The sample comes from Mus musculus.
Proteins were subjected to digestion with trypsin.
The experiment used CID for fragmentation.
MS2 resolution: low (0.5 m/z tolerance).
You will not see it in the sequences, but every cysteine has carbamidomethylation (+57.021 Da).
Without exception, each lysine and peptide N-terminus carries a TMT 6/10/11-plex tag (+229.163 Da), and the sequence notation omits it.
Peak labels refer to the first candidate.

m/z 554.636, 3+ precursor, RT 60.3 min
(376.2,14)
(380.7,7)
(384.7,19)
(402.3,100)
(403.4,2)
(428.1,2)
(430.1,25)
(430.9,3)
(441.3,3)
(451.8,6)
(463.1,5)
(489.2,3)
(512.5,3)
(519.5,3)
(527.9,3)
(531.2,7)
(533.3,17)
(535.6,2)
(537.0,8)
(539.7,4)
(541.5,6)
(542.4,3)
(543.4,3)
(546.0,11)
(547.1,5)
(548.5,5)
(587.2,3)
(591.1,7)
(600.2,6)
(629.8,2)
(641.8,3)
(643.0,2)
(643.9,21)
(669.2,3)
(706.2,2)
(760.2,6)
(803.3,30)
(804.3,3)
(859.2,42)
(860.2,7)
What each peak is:
m/z 376.2: y1
m/z 489.2: y2
m/z 546.0: y3
m/z 706.2: y4
m/z 803.3: y5
m/z 402.3: y5(2+)
m/z 451.8: y6(2+)
m/z 600.2: b3
m/z 760.2: b4
m/z 859.2: b5
m/z 430.1: b5(2+)
m/z 643.9: b9(2+)
m/z 547.1: y3+i
m/z 804.3: y5+i
m/z 860.2: b5+i
Plausible peptides:
1. CPICVPCGLK - high, 99%
Modified residues: only the fixed ones
Elemental formula: C66[13C]8H126N16[15N]2O18S3
Intensity explained: 69%
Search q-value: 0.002
Organism: Mus musculus
Measured neutral mass: 1660.886 Da